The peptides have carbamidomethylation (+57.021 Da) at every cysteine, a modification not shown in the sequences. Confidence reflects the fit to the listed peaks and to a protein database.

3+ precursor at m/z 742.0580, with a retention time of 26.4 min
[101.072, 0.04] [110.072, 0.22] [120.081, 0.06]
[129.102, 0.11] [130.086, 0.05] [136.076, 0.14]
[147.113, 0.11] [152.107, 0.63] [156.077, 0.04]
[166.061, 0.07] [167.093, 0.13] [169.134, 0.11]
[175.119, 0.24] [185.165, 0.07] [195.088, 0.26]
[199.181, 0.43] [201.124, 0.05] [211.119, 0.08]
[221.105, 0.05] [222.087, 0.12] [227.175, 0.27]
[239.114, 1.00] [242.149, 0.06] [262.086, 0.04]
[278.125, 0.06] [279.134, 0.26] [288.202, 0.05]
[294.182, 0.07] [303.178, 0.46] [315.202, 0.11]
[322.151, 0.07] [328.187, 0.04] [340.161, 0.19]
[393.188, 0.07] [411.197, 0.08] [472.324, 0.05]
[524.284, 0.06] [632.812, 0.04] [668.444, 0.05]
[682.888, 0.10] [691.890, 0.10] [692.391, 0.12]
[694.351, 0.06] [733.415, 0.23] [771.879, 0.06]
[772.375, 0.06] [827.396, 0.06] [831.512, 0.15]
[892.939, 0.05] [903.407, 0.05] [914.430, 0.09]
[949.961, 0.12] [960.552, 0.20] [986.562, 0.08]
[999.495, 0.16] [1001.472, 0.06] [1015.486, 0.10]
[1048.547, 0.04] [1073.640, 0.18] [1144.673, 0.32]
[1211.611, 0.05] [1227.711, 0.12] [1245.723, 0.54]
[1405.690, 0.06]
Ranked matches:
  LLVDIQHGHK[Crotonyl]TGYYLDQR 0.99
Calculated monoisotopic mass: 2223.1437 Da; Bonds covered: 10 of 17; Species: Escherichia coli; Neutral mass: 2223.152 Da
Fragment annotation:
101.072	Imm-Q
110.072	Imm-H
136.076	Imm-Y
175.119	y1
199.181	a2
227.175	b2
303.178	y2
328.187	int. LVD
694.351	y5
771.879	y12 2+
772.375	y12 2+ iso1
827.396	y13-NH3 2+
914.430	y7
949.961	y15 2+
999.495	y16 2+
1015.486	y8
1211.611	y9
1405.690	y11

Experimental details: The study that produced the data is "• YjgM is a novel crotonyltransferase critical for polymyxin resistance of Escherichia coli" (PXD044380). Source species: Escherichia coli. The study asks whether lysine crotonylation occurs in Escherichia coli and how the crotonyltransferase YjgM affects polymyxin resistance through crotonylation of PmrA. Crotonylated peptides were enriched from whole-cell protein digests and analysed by LC-MS/MS. Only one wild-type run is deposited here. Conditions of this sample: material: whole-cell protein; genotype: wild type; extract: crotonyl-lysine peptide enrichment. Enzyme: trypsin. Instrument: Q Exactive, HCD.